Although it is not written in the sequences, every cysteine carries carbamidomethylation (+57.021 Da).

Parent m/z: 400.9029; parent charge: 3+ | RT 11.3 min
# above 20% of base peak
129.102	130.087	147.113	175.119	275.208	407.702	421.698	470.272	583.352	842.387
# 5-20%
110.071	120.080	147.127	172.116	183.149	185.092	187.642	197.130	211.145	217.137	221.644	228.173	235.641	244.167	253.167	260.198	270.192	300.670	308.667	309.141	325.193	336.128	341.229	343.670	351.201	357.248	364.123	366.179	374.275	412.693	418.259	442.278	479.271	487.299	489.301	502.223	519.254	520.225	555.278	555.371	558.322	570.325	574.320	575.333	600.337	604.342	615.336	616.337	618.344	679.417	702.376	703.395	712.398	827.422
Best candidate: LRAEIEN[Deamidated]VKK
Confidence: 99%
Formula: C52H93N15O17
Theoretical neutral mass: 1199.6874 Da
Intensity explained: 44%
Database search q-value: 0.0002
Measured neutral mass: 1199.687 Da
Peak labels:
147.113	y1 +K
275.208	y2 +K
374.275	y3 +V
187.642	y3++
489.301	y4 +N[Deamidated]
618.344	y5 +E
270.192	b2 +LR
341.229	b3 +A
470.272	b4 +E
235.641	b4++
583.352	b5 +I
712.398	b6 +E
827.422	b7 +N[Deamidated]
129.102	y1-H2O
130.087	y1-NH3
357.248	y3-NH3
600.337	y5-H2O
300.670	y5-H2O++
253.167	b2-NH3
442.278	a4

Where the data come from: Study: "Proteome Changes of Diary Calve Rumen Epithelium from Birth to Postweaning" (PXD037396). Sample origin: Bos taurus. Conditions of this sample: strain: Holstein; material: rumen epithelium. Protease for the digest: trypsin. Setup: Q Exactive HF, HCD.